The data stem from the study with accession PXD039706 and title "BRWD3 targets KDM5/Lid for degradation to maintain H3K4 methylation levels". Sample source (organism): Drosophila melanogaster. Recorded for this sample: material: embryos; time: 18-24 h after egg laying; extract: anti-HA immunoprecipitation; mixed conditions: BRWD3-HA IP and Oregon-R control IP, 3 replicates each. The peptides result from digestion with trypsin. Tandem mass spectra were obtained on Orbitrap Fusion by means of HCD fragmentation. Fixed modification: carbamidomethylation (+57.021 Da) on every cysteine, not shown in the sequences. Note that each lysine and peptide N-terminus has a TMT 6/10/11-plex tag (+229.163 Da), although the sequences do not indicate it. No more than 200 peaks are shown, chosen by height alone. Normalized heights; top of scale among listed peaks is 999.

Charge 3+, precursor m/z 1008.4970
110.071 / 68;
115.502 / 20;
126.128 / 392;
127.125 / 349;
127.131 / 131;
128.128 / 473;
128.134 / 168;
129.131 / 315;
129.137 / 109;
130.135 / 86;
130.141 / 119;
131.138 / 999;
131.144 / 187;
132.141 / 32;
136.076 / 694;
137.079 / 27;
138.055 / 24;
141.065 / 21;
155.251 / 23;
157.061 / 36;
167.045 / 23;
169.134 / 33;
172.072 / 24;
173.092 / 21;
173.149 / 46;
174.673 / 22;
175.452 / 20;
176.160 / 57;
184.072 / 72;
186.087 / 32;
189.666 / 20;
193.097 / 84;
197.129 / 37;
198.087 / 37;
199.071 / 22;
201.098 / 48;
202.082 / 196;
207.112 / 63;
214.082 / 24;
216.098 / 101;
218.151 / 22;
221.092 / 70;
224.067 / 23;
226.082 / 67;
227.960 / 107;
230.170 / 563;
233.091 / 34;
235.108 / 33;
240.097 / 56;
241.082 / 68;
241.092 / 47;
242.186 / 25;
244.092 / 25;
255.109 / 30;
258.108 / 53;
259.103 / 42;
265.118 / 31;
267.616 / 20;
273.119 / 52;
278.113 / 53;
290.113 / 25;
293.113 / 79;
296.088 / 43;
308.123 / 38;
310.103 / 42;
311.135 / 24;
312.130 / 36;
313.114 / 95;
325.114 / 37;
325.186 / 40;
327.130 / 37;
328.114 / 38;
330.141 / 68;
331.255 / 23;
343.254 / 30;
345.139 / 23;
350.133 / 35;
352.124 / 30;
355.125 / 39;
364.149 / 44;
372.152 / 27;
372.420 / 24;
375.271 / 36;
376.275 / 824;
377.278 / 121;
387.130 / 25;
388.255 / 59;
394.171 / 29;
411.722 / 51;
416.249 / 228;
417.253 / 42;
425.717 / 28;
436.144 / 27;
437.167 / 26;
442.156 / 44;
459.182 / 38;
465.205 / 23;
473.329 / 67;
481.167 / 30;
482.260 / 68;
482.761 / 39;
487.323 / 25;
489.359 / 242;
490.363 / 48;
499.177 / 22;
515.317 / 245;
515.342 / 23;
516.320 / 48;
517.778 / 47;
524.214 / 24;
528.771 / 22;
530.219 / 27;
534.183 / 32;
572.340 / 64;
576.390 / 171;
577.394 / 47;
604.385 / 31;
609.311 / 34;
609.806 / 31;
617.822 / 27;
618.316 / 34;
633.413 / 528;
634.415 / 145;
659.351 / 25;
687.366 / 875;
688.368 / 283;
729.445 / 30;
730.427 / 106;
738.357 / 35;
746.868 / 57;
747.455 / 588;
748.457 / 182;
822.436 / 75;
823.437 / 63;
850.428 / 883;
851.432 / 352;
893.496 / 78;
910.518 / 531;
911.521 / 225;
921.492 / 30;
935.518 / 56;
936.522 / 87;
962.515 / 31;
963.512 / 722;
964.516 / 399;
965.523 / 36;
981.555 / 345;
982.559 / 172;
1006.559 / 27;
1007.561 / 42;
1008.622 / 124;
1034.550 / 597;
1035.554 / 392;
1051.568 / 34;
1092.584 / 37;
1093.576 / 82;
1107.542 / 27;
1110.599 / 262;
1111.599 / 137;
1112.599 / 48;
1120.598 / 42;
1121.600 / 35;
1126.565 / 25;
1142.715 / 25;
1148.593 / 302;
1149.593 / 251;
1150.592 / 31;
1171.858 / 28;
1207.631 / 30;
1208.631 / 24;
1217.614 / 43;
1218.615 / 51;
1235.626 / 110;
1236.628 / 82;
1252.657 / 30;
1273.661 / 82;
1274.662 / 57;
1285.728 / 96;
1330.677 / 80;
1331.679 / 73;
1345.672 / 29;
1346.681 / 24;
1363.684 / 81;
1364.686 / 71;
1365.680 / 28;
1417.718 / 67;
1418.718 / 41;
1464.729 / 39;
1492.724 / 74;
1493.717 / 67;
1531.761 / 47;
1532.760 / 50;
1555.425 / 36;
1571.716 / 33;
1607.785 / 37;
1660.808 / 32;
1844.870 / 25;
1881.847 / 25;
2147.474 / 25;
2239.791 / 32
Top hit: WVGDYLANSQENSGYEAYNGSIK
Confidence: confident
Also possible: -
Elemental formula: C129[13C]8H201N31[15N]2O44
Calculated monoisotopic mass: 3022.4714 Da
Precursor error: -0.7 ppm
Explained intensity: 86%
Protein's organism: Drosophila melanogaster
Observed mass: 3022.469 Da
Residues whose order the peaks leave open: none
Annotation: 376.275 y1, 489.359 y2, 576.390 y3, 633.413 y4, 747.455 y5, 910.518 y6, 981.555 y7, 1110.599 y8, 1273.661 y9, 1330.677 y10, 1417.718 y11, 1531.761 y12, 1660.808 y13, 416.249 b1, 515.317 b2, 572.340 b3, 687.366 b4, 850.428 b5, 963.512 b6, 1034.550 b7, 1148.593 b8, 1235.626 b9, 1363.684 b10, 1492.724 b11, 729.445 y5-H2O, 730.427 y5-NH3, 893.496 y6-NH3, 1092.584 y8-H2O, 1093.576 y8-NH3, 1217.614 b9-H2O, 1345.672 b10-H2O, 388.255 a1, 487.323 a2, 822.436 a5, 935.518 a6, 1006.559 a7, 1120.598 a8, 1207.631 a9, 1464.729 a11, 172.072 NG internal, 184.072 NS-H2O internal, 186.087 AN internal, 193.097 GY-CO internal, 198.087 SQ-H2O internal, 202.082 NS internal, 207.112 AY-CO internal, 216.098 SQ internal, 221.092 GY internal, 226.082 EN-H2O internal, 235.108 AY internal, 240.097 QE-H2O internal, 241.092 NSG-H2O internal, 244.092 EN internal, 255.109 ANS-H2O internal, 258.108 QE internal, 259.103 NSG internal, 265.118 YE-CO internal, 273.119 ANS internal, 278.113 YN internal, 290.113 SGY-H2O internal, 293.113 YE internal, 308.123 SGY internal, 312.130 NSQ-H2O internal, 327.130 SQE-H2O internal, 330.141 NSQ internal, 345.139 SQE internal, 350.133 GYE internal, 364.149 YEA internal, 372.152 QEN internal, 437.167 SGYE internal, 459.182 NSQE internal, 136.076 imm(Y), 230.170 cleaved tag, 126.128 reporter, 127.125 reporter, 127.131 reporter, 128.128 reporter, 128.134 reporter, 129.131 reporter, 129.137 reporter, 130.135 reporter, 130.141 reporter, 131.138 reporter, 131.144 reporter, 132.141 reporter iso1, 137.079 imm(Y) iso1, 377.278 y1 iso1, 417.253 b1 iso1, 490.363 y2 iso1, 516.320 b2 iso1, 577.394 y3 iso1, 634.415 y4 iso1, 688.368 b4 iso1, 748.457 y5 iso1, 823.437 a5 iso1, 851.432 b5 iso1, 911.521 y6 iso1, 964.516 b6 iso1, 965.523 b6 iso2, 982.559 y7 iso1, 1035.554 b7 iso1, 1111.599 y8 iso1, 1112.599 y8 iso2, 1121.600 a8 iso1, 1149.593 b8 iso1, 1150.592 b8 iso2, 1208.631 a9 iso1, 1218.615 b9-H2O iso1, 1236.628 b9 iso1, 1274.662 y9 iso1, 1331.679 y10 iso1, 1346.681 b10-H2O iso1, 1364.686 b10 iso1, 1365.680 b10 iso2, 1418.718 y11 iso1, 1493.717 b11 iso1, 1532.760 y12 iso1